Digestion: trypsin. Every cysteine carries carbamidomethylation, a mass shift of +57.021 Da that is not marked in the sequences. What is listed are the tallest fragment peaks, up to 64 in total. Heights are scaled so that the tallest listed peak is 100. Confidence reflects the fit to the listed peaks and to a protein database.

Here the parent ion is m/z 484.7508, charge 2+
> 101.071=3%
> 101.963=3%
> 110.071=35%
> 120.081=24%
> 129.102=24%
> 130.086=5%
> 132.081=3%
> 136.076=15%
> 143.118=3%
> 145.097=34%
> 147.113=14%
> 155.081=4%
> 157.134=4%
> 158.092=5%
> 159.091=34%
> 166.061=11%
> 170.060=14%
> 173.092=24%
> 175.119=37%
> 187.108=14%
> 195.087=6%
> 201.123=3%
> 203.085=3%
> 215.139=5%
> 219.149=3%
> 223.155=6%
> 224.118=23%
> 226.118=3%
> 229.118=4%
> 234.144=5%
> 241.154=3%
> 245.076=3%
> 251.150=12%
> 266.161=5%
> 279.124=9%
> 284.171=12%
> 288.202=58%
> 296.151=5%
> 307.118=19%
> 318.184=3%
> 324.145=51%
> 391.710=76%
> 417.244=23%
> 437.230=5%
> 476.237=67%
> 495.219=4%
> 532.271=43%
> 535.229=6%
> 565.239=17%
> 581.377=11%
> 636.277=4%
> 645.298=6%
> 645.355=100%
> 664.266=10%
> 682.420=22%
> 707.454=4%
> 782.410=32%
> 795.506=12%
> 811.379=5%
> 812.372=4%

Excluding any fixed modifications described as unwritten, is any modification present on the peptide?
No.

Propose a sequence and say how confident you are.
{"WHIDEIR": "confident"}

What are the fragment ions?
110.071 [H immonium]; 158.092 [y1-NH3]; 159.091 [W immonium]; 175.119 [y1]; 201.123 [int(ID-CO)]; 223.155 [int(HI-CO)]; 229.118 [int(ID)]; 245.076 [int(DE)]; 251.150 [int(HI)]; 288.202 [y2]; 296.151 [a2]; 324.145 [b2]; 391.710 [y6++]; 417.244 [y3]; 437.230 [b3]; 476.237 [precursor-NH3++]; 495.219 [int(HIDE)]; 532.271 [y4]; 645.355 [y5]; 782.410 [y6]